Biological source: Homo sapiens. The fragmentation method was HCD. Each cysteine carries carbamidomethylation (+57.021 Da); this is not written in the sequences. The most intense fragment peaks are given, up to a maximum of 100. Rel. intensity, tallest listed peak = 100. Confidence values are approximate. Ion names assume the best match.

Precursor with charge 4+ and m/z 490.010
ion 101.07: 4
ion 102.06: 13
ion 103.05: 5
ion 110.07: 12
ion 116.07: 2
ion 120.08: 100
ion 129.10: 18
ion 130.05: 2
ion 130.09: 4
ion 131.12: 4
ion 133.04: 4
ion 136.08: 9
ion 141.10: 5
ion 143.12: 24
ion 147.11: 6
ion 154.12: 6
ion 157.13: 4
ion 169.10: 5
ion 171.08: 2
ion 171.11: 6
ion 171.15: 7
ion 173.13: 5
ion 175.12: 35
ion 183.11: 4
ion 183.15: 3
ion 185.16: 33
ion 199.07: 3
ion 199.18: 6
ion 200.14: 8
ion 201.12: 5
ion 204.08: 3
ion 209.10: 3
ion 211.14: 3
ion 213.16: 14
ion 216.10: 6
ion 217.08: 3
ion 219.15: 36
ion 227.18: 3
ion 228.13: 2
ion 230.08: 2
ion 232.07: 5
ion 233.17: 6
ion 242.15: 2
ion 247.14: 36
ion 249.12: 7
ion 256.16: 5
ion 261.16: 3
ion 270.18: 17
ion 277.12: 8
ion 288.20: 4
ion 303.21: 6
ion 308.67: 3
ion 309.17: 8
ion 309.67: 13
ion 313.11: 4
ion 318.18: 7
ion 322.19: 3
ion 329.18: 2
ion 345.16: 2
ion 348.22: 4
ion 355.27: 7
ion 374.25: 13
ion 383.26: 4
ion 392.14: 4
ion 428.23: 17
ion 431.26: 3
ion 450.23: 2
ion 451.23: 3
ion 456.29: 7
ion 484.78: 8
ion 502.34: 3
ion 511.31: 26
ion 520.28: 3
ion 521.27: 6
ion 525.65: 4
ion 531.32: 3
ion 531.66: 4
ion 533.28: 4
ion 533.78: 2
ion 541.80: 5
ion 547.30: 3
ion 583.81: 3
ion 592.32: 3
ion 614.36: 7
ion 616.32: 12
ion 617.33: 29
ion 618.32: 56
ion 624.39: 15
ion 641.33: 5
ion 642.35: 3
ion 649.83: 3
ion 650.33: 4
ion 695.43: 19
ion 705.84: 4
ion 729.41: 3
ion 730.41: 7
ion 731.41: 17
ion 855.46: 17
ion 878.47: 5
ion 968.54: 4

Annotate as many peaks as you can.
175.12 → y1
303.21 → y2
374.25 → y3
511.31 → y4
256.16 → y4^2
624.39 → y5
695.43 → y6
348.22 → y6^2
855.46 → y7
428.23 → y7^2
968.54 → y8
484.78 → y8^2
541.80 → y9^2
592.32 → y10^2
649.83 → y11^2
213.16 → b2
270.18 → b3
383.26 → b4
533.28 → y9-NH3^2
583.81 → y10-NH3^2
705.84 → y12-NH3^2
185.16 → a2
355.27 → a4
143.12 → internal-GL-CO
171.11 → internal-GL
199.07 → internal-DT-H2O
200.14 → internal-AK
204.08 → internal-CA-CO
209.10 → internal-HA
216.10 → internal-TN
217.08 → internal-DT
228.13 → internal-NL
232.07 → internal-CA
233.17 → internal-LF-CO
249.12 → internal-FE-CO
261.16 → internal-LF
277.12 → internal-FE
318.18 → internal-GLF
322.19 → internal-AIH
329.18 → internal-TNL
345.16 → internal-LCA
392.14 → internal-FED
102.06 → E immonium
110.07 → H immonium
120.08 → F immonium
133.04 → C(cam) immonium
650.33 → y11^2+i

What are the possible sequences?
LVGLFEDTNLCAIHAKR
Reliability: 0.90
Alternative assignments: none